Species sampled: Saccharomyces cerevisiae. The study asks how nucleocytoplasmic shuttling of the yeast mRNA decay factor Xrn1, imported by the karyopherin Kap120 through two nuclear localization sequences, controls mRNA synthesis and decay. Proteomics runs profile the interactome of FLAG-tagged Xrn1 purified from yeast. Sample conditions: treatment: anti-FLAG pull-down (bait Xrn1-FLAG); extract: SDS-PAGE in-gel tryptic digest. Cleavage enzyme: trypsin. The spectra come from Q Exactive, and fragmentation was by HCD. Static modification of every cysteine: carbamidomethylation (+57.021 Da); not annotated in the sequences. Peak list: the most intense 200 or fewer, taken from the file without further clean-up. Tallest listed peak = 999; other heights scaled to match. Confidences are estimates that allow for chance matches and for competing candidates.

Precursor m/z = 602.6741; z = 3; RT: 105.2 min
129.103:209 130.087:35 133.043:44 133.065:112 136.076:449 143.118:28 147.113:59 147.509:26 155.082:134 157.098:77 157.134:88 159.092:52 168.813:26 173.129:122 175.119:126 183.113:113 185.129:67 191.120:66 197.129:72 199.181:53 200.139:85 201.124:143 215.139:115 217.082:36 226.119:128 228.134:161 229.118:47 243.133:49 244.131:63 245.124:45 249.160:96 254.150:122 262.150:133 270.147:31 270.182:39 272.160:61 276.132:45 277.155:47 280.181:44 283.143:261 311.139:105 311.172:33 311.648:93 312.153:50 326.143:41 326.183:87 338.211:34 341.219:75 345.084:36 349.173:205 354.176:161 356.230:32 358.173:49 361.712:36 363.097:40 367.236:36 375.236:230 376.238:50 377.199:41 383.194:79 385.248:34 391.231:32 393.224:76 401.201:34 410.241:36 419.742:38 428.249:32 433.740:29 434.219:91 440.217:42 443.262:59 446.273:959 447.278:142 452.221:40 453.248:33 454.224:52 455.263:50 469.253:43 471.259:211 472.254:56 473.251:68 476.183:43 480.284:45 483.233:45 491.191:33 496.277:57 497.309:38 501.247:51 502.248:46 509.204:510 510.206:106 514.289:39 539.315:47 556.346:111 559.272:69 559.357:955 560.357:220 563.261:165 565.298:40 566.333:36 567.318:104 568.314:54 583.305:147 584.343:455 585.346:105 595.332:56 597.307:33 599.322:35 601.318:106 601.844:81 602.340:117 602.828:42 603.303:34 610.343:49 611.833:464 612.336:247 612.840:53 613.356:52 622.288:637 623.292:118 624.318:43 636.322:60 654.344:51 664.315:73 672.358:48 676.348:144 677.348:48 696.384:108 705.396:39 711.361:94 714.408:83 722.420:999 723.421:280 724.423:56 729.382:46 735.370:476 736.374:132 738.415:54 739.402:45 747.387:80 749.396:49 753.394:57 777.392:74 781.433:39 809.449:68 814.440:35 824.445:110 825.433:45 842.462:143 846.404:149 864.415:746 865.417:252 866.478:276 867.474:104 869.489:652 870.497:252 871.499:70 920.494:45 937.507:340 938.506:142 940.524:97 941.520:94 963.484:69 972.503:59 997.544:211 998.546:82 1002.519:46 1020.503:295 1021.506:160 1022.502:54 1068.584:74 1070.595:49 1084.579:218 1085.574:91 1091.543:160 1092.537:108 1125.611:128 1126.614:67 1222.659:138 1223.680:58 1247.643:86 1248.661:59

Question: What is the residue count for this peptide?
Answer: Its length is 17 residues.

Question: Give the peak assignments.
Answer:
136.076,imm(Y)
155.082,internal PG
157.134,internal IA-CO
173.129,internal LS-CO
175.119,y1
183.113,internal LS-H2O
185.129,internal IA
200.139,internal NI-CO
201.124,internal LS
226.119,b2-H2O
228.134,internal NI
244.131,b2
245.124,y2-NH3
249.160,internal YI-CO
254.150,internal ALS-H2O
262.150,y2
272.160,internal ALS
276.132,internal GAF
277.155,internal YI
280.181,y5²⁺
283.143,internal FY-CO
311.139,internal FY
341.219,internal NII
354.176,internal PGAGA
356.230,internal KNI
358.173,b3
361.712,y6²⁺
375.236,y3
376.238,y3 isotope
385.248,internal IALS
433.740,b9²⁺
443.262,a4
446.273,y4
447.278,y4 isotope
453.248,b4-H2O
471.259,b4
501.247,internal PGAGAF
556.346,a5
559.357,y5
560.357,y5 isotope
566.333,b5-H2O
567.318,b5-NH3
584.343,b5
585.346,b5 isotope
611.833,y12²⁺
612.336,y12²⁺ isotope
612.840,y12²⁺ 2nd isotope
672.358,b13-NH3²⁺
705.396,y6-NH3
722.420,y6
723.421,y6 isotope
724.423,y6 2nd isotope
738.415,b7
809.449,b8
866.478,b9
867.474,b9 isotope
869.489,y7
870.497,y7 isotope
871.499,y7 2nd isotope
937.507,b10
938.506,b10 isotope
940.524,y8
941.520,y8 isotope
997.544,y9
998.546,y9 isotope
1068.584,y10
1084.579,b11
1085.574,b11 isotope
1125.611,y11
1126.614,y11 isotope
1222.659,y12
1247.643,b12

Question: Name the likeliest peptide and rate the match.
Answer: DKNIIPGAGAFYIALSR [90%]

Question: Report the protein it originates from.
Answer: T-complex protein 1 subunit zeta (CCT6, P39079), residues 408 to 424.

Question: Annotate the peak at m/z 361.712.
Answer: At m/z 361.712 the ion is y6²⁺, which denotes the last 6 residues (YIALSR), charge 2+.

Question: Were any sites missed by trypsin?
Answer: The missed-cleavage count is 1, with no cut after K2.

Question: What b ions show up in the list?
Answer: b2, b3, b4, b5, b7, b8, b9, b10, b11 and b12.